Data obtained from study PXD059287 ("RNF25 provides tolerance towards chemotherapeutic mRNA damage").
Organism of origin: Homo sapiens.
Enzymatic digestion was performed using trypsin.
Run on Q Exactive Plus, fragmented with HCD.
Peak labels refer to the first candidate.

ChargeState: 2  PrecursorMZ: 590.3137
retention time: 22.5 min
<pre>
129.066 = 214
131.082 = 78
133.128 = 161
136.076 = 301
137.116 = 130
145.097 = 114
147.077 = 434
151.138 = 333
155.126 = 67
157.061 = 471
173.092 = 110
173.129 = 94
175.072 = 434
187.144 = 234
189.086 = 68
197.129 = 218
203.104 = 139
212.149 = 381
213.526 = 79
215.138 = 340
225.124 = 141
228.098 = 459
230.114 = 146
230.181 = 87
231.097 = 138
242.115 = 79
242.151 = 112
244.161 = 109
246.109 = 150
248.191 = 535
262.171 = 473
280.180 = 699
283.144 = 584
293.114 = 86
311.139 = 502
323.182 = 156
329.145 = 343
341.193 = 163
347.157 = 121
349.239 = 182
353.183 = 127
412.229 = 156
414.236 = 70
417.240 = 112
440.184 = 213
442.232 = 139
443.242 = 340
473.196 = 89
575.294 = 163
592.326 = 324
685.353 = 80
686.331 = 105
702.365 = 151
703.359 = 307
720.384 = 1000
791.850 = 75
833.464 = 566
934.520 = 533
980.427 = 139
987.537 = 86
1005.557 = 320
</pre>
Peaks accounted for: 151.138 = y1 +K[+4.0251], 248.191 = y2 +P, 349.239 = y3 +T, 592.326 = y5 +NE, 720.384 = y6 +Q, 833.464 = y7 +I, 417.240 = y7²⁺, 934.520 = y8 +T, 1005.557 = y9 +A, 175.072 = b2 +SS, 246.109 = b3 +A, 347.157 = b4 +T, 133.128 = y1-H2O, 230.181 = y2-H2O, 575.294 = y5-NH3, 703.359 = y6-NH3, 987.537 = y9-H2O, 157.061 = b2-H2O, 228.098 = b3-H2O, 329.145 = b4-H2O, 442.232 = b5-H2O, 147.077 = a2, 145.097 = internal AT-CO, 173.092 = internal AT, 187.144 = internal TI-CO, 197.129 = internal TI-H2O, 203.104 = internal ET-CO, 215.138 = internal TI, 231.097 = internal ET, 242.151 = internal IQ, 414.236 = internal ATIQ
Rank 1: SSATIQNETPK[+4.0251]
Match confidence: near certain
Runners-up: n/a
Molecular formula: C48H78[2H]4N14O20
Calculated monoisotopic mass: 1178.6081 Da
Mass error: +4.0 ppm
Share of listed intensity explained: 59%
Protein's organism: Homo sapiens
Observed mass: 1178.613 Da